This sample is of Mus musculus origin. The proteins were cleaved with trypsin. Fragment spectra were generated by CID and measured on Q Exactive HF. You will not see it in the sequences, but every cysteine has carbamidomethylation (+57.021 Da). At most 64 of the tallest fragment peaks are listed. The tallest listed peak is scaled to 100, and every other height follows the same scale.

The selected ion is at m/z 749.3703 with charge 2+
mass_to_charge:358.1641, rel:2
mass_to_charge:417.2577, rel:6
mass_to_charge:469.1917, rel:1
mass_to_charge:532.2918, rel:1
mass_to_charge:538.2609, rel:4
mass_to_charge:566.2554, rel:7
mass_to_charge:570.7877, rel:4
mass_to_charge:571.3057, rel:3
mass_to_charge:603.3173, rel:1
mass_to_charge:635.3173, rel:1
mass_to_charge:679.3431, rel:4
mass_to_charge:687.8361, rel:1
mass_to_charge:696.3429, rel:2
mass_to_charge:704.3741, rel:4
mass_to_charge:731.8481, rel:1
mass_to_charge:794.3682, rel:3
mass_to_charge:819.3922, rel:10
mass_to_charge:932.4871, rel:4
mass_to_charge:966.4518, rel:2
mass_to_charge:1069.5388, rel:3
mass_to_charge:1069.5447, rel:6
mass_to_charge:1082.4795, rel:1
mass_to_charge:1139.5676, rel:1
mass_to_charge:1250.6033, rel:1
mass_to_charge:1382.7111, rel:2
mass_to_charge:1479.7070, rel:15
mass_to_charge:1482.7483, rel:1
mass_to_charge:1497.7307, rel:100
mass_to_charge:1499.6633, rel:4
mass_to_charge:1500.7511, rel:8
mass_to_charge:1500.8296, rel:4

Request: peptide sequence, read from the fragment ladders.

In neutral form, the 2+ precursor at m/z 749.3703 has a mass of 1496.726 Da.

y ions, from the C-terminus, starting at water plus a proton (19.018):
y ion 417.2577: +398.2399 = unidentified residues
y ion 532.2918: +115.0341 = a mass that would fit D
y ion 603.3173: +71.0255 = A
y ion 704.3741: +101.0568 = T
y ion 819.3922: +115.0181 = D
y ion 932.4871: +113.0949 = L/I
y ion 1069.5388: +137.0517 = H
y ion 1382.7111: +313.1723 = unidentified residues
From the final y ion to the whole peptide (MH+): 115.02 = D

b series, read from the N-terminus, starting from a proton (1.007):
b ion 358.1641: +357.1568 = unidentified residues
b ion 566.2554: +208.0913 = possibly A + H (order not shown)
b ion 679.3431: +113.0877 = L/I
b ion 794.3682: +115.0251 = D
b ion 966.4518: +172.0836 = possibly A + T (order not shown)

Across the two ladders, b 358.1641 to the complement of y 1382.7111: 242.13 = possibly E + L/I, or K + N (order not shown)
Across the two ladders, b 358.1641 to the complement of y 1069.5388: 71.04 = A

So far the sequence reads D{242.13}AHLDTA{115.0341}{398.2399}, with masses in place of the unread parts. L is written for L/I.

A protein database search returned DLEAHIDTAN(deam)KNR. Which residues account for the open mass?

242.13: LE, 242.127 by calculation
115.0341: N(deam), 115.027 by calculation
398.2399: KNR, 398.239 by calculation
Peptide mass: 1496.722 Da (calculated).

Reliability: very likely, 95%
Peak identities:
417.2577,y3
532.2918,y4
603.3173,y5
704.3741,y6
819.3922,y7
932.4871,y8
1069.5388,y9
570.7877,y10^2+
635.3173,y11^2+
1382.7111,y12
358.1641,b3
566.2554,b5
679.3431,b6
794.3682,b7
966.4518,b9
538.2609,a5
1497.7307,p